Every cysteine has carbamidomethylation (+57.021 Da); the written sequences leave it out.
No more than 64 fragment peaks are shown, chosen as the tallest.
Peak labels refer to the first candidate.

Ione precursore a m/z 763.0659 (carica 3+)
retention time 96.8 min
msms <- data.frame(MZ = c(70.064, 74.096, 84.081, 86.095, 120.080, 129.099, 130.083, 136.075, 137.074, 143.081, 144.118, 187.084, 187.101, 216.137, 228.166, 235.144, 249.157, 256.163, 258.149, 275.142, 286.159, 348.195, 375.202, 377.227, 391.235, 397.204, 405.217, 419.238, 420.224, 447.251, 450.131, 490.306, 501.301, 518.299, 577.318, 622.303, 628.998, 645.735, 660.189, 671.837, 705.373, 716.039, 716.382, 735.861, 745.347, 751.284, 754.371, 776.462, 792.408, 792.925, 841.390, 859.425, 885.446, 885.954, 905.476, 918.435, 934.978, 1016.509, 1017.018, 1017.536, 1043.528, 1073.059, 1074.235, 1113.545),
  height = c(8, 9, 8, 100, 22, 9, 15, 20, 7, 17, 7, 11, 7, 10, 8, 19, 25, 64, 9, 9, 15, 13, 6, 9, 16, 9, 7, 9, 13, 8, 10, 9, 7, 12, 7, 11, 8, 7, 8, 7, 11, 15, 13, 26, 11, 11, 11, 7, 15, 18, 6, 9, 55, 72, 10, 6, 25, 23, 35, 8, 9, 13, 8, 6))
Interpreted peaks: 501.30 (y(5)) | 905.48 (y(8) +QFE) | 735.86 (y(13) 2+) | 792.41 (y(14) 2+ +L) | 885.45 (y(15) 2+ +W) | 934.98 (y(16) 2+ +V) | 1016.51 (y(17) 2+ +Y) | 1073.06 (y(18) 2+ +L) | 143.08 (b(2) +AA) | 256.16 (b(3) +L) | 518.30 (b(5) +YV) | 216.14 (y(2)-H2O) | 228.17 (a(3)) | 70.06 (imm P) | 84.08 (imm K-NH3) | 86.10 (imm L/I) | 120.08 (imm F) | 136.08 (imm Y) | 885.95 (y(15) 2+ M+1) | 1017.02 (y(17) 2+ M+1)
Peptide candidates:
1. AALYVWLEVEAHQFEPVASK, probability 90%
PTMs: none; Molecular formula: C108H159N25O30; Precursor error: +3.2 ppm; Backbone bonds with an ion: 8 of 19; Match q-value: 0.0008; From protein: glutathione transferase (L484_009076, W9QLQ7); Protein positions: 139-158; Observed mass: 2286.176 Da; Stretches of unproven order: E8-H12, Q13-E15, P16-K20

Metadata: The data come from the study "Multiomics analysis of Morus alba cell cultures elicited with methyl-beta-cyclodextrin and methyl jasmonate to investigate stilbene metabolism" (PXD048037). The sample analysed here came from Morus alba. enzyme=trypsin. Spectra were acquired by CID fragmentation; the instrument was 6550 iFunnel Q-TOF LC/MS.